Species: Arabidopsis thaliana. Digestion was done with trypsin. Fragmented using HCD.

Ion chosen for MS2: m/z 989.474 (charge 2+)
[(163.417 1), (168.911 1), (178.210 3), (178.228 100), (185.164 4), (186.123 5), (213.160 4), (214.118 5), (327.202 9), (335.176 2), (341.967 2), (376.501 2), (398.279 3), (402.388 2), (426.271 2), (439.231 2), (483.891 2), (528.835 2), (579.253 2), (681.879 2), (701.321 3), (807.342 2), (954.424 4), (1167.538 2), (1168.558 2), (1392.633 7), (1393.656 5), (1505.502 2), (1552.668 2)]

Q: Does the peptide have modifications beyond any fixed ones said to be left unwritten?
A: Yes, modified as follows: carbamidomethylation on C5.

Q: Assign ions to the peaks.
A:
185.164  a2
186.123  y2-H2O
213.160  b2
327.202  b3
335.176  y3
398.279  a4
426.271  b4
439.231  PQNV internal
579.253  y5
701.321  PQNVFD internal
807.342  y7
954.424  y8
1167.538  y10
1392.633  y12
1552.668  y13

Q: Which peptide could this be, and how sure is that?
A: LVNVC[+57.0215]PQNVFDIEDMGK
Certainty: confident

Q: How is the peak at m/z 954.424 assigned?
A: Ion y8 is the peak at m/z 954.424: the last 8 residues (FDIEDMGK), charge 1+.

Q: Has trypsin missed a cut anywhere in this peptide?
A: Count: 0.